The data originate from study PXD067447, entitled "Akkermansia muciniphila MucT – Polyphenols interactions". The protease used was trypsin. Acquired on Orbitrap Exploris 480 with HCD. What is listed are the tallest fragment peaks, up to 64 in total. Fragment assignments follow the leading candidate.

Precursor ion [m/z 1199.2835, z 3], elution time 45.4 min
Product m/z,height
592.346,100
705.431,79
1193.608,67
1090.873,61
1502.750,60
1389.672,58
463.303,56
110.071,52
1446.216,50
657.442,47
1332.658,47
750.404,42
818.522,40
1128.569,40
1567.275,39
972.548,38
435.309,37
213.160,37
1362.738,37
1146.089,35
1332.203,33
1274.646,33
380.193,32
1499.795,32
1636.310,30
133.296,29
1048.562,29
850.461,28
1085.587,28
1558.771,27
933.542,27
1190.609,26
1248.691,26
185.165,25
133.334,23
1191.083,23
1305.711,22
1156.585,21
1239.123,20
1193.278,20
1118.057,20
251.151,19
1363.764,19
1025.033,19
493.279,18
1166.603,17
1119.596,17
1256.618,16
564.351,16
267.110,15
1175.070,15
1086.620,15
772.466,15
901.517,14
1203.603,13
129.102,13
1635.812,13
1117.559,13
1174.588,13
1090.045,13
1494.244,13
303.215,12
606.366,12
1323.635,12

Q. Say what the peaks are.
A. 303.215 [y2 +RK] | 657.442 [y5 +QII] | 772.466 [y6 +D] | 901.517 [y7 +E] | 972.548 [y8 +A] | 1248.691 [y10 +YI] | 1362.738 [y11 +N] | 1499.795 [y12 +H] | 750.404 [y12++] | 850.461 [y14++ +TV] | 1025.033 [y17++ +SFD] | 1146.089 [y19++ +LE] | 1203.603 [y20++ +D] | 1239.123 [y21++ +A] | 1274.646 [y22++ +A] | 1389.672 [y24++ +DD] | 1446.216 [y25++ +L] | 1502.750 [y26++ +L] | 1567.275 [y27++ +E] | 1635.812 [y28++ +H] | 1090.873 [y28+++] | 1128.569 [y29+++ +L] | 213.160 [b2 +VI] | 463.303 [b4 +LH] | 592.346 [b5 +E] | 705.431 [b6 +L] | 818.522 [b7 +L] | 933.542 [b8 +D] | 1048.562 [b9 +D] | 1119.596 [b10 +A] | 1117.559 [b20++] | 1174.588 [b21++ +N] | 129.102 [y1-H2O] | 1323.635 [y23-NH3++] | 1494.244 [y26-NH3++] | 1558.771 [y27-NH3++] | 185.165 [a2] | 435.309 [a4] | 564.351 [a5] | 1193.278 [precursor-H2O+++] | 1193.608 [precursor-NH3+++] | 251.151 [int(LH)] | 267.110 [int(HE)] | 380.193 [int(LHE)] | 493.279 [int(ILHE)] | 110.071 [imm(H)] | 1118.057 [b20++ isotope] | 1636.310 [y28++ isotope]

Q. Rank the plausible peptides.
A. VILHELLDDAADLESFDTVHNYIAEDQIIRK, probability 99%